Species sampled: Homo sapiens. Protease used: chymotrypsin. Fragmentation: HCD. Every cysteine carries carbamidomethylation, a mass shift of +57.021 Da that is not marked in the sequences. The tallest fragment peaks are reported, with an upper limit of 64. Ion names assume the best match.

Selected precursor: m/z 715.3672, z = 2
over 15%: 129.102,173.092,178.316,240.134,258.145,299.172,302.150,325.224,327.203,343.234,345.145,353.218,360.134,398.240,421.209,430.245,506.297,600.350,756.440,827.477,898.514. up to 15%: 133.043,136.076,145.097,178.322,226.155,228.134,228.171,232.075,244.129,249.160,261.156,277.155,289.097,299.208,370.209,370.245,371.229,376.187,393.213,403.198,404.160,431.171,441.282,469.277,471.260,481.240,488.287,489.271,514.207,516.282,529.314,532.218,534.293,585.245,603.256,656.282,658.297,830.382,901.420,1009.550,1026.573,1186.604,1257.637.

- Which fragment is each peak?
  302.150	y(2)
430.245	y(3)
173.092	b(2)
898.514	y(9)
756.440	y(7)
325.224	VKP internal
327.203	GVAV internal
827.477	y(8)
600.350	y(5)
360.134	ACQ internal
299.172	AAGV internal
244.129	b(3)
289.097	CQ internal
145.097	a(2)
1026.573	y(10)
431.171	AACQ internal
370.209	y(7)-NH3++
299.208	AVK internal
228.134	AGV internal
228.171	VK internal
585.245	b(6)-H2O
404.160	b(4)
133.043	immonium C(cam)
232.075	AC internal
901.420	b(10)
603.256	b(6)
830.382	b(9)
226.155	KP internal
529.314	y(4)
532.218	b(5)
1186.604	y(11)
1257.637	y(12)
656.282	b(7)-H2O
514.207	b(5)-H2O
1009.550	y(10)-NH3

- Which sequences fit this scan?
  TAACQAAGVAVKPW
Certainty: high, 99%
Other contenders: nothing close

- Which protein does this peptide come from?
  IgGFc-binding protein (FCGBP, Q9Y6R7), residues 5098 to 5111.

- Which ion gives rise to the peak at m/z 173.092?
  The signal at m/z 173.092 is annotated b(2): the first 2 residues (TA), charge 1+.